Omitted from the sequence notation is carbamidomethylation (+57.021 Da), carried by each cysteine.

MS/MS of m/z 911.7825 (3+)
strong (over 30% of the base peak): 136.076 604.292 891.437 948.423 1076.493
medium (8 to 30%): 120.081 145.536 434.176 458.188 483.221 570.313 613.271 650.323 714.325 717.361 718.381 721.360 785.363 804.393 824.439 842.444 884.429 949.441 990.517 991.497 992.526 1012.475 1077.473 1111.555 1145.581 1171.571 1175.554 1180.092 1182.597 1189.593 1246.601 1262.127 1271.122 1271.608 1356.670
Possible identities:
- AGDW[+3.9949]VAISGAAGGLGSLAVQYATAM[+15.9949]GYR	35%
Neutral mass: 2732.326 Da
Fragment annotation: imm Y = 136.076 | y5 = 613.271 | y6-CH4SO = 650.323 | y6 = 714.325 | b7 = 717.361 | y7-CH4SO = 721.360 | y7 = 785.363 | b8 = 804.393 | y8-CH4SO = 884.429 | y8 = 948.423 | y9 = 1076.493 | y10-CH4SO = 1111.555 | y10 = 1175.554 | y11-CH4SO = 1182.597 | y11 = 1246.601 | b16-H2O = 1356.670

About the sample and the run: The sample comes from Saccharomyces cerevisiae. The sample: material: mitochondria. The digesting enzyme was trypsin. Note that the instrument was Orbitrap Exploris 480.